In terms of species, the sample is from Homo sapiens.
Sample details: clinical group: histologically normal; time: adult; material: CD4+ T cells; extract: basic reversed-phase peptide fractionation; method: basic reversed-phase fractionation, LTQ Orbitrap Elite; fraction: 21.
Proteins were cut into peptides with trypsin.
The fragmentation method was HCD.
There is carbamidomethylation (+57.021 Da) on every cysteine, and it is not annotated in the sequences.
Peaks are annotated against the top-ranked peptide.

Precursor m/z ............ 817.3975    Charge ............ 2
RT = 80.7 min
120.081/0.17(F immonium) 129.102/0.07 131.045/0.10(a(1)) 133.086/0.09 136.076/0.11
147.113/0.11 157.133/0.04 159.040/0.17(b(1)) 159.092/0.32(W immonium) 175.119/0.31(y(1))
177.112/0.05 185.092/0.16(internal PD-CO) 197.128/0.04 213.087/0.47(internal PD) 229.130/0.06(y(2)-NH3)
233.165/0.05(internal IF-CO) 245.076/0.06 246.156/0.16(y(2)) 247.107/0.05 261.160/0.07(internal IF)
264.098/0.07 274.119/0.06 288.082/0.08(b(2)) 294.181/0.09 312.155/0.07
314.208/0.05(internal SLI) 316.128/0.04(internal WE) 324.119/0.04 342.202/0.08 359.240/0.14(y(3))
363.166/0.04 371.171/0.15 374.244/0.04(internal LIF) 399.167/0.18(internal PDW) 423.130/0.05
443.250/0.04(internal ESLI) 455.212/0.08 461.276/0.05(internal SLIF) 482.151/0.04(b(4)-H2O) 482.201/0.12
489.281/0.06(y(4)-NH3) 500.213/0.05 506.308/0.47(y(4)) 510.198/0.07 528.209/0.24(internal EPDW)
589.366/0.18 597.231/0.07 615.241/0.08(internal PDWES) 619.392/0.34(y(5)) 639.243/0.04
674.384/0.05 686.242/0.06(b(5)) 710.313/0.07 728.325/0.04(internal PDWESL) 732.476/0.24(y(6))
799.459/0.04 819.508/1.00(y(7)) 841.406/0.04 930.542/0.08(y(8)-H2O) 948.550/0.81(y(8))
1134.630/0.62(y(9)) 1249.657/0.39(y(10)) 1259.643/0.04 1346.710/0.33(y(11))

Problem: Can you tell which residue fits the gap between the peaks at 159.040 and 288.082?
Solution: A residue mass of 129.043, that of glutamate (E), matches the observed gap of 129.042.

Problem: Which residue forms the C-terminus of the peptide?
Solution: Arginine, symbol R.

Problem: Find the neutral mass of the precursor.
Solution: By the relation M = (m/z − 1.00728) × 2, M is 1632.780 Da.

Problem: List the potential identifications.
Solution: (+43.01)-DEPDWESLIFLAR
Match probability: 0.99